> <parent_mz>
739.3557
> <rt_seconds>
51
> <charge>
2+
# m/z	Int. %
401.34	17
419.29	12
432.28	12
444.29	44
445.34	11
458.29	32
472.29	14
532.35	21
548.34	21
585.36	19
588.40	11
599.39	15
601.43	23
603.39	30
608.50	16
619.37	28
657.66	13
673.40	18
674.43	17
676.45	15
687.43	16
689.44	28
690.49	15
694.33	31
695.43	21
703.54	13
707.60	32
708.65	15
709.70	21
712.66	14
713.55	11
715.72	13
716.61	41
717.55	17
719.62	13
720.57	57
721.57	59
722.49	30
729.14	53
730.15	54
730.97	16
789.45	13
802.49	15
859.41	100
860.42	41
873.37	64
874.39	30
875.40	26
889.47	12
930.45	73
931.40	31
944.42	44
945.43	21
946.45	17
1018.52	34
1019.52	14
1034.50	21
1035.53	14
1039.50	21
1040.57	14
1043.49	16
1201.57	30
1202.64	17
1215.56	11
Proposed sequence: not identified
Measured neutral mass: 1476.697 Da

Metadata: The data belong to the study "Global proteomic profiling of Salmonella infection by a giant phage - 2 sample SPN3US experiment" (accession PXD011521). Cleavage enzyme: trypsin. Mass spectrometer: LTQ Orbitrap Velos. Fragments were measured at unit resolution, so match them within 0.5 m/z.